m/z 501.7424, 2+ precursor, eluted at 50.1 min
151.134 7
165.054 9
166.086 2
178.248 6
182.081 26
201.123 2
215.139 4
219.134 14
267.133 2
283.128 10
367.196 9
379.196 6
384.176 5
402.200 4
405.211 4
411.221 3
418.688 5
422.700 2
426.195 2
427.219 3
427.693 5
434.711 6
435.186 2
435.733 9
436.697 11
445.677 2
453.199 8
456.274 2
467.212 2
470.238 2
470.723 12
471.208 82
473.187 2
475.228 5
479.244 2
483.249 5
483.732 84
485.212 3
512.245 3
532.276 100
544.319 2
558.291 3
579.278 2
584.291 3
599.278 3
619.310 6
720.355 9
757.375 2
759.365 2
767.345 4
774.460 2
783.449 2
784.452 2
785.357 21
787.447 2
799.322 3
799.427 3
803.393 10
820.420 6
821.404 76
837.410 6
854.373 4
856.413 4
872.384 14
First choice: YPSAISTTY
Est. probability: 99%
Competing matches: none
Chemical formula: C46H67N9O16
Calculated mass: 1001.4706 Da
Error: -0.3 ppm
Explained intensity: 51%
Cleavages seen: 5 of 8
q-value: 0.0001
Protein: Myocyte-specific enhancer factor 2C (MEF2C, Q06413)
Protein positions: 311-319
Measured neutral mass: 1001.470 Da
Peak assignments: 532.276: b5 | 471.208: y4 | 821.404: b8 | 182.081: y1 | 803.393: b8-H2O | 283.128: y2 | 720.355: b7 | 453.199: y4-H2O | 619.310: b6 | 384.176: y3 | 584.291: y5 | 201.123: int. IS

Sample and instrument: The origin of the sample is Homo sapiens. Sample conditions: material: CD34-enriched hematopoietic progenitor cells from mobilized blood; clinical group: benign (no hematological malignancy); extract: HLA class I peptides (W6/32 immunoaffinity); method: nano-LC-MS/MS, Orbitrap Fusion Lumos, CID, positive. The samples were not digested with a protease. Peptide fragmentation: CID.